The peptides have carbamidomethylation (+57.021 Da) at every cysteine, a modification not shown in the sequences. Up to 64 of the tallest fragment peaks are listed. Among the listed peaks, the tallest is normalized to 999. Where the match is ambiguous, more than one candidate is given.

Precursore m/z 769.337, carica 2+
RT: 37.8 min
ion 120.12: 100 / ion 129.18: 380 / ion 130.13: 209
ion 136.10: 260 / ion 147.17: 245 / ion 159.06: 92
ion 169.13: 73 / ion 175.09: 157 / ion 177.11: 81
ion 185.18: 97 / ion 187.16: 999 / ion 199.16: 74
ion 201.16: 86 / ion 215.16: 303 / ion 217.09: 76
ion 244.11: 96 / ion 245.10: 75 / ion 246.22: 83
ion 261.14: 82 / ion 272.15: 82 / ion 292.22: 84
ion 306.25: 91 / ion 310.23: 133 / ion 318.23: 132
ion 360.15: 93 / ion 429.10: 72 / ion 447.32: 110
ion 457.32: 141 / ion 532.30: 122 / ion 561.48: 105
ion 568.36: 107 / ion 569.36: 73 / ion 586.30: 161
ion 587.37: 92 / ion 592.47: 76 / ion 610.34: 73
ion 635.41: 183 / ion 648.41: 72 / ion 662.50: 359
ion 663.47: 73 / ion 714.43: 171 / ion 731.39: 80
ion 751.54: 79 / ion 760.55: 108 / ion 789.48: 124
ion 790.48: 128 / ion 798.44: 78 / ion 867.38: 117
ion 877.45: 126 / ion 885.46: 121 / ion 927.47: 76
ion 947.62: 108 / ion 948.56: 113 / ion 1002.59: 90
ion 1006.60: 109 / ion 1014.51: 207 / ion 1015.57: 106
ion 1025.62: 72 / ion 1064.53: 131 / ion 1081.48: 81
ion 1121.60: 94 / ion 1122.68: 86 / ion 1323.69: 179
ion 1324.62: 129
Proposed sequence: DVSDDEYKEFYK
Confidence in the match: 0.99
Elemental formula: C69H96N14O26
Calculated monoisotopic mass: 1536.6620 Da
Bonds covered: 9 of 11
Protein match: Histidine kinase/HSP90-like ATPase domain-containing protein (A0A913XNS9)
Organism: Exaiptasia diaphana
Observed mass: 1536.659 Da
Order taken from the database: D1-V2, S3-D4
Ion assignments: 120.12 -> imm(F), 129.18 -> y1-H2O, 136.10 -> imm(Y), 147.17 -> y1, 187.16 -> a2, 215.16 -> b2, 292.22 -> y2-H2O, 310.23 -> y2, 457.32 -> y3, 532.30 -> b5, 561.48 -> y8^2+, 568.36 -> y4-H2O, 586.30 -> y4, 662.50 -> y10^2+, 714.43 -> y5, 760.55 -> parent-H2O^2+, 877.45 -> y6, 1006.60 -> y7, 1064.53 -> b9-NH3, 1081.48 -> b9, 1121.60 -> y8, 1323.69 -> y10, 1324.62 -> y10 isotope

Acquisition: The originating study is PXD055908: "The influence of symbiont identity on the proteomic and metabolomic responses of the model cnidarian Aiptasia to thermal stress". Material from Exaiptasia diaphana was analysed. The sample: material: host tissue fraction (symbionts removed). For digestion, trypsin was used. MS/MS on Orbitrap Fusion Lumos, fragmentation by HCD. Fragments were measured at unit resolution, so match them within 0.5 m/z.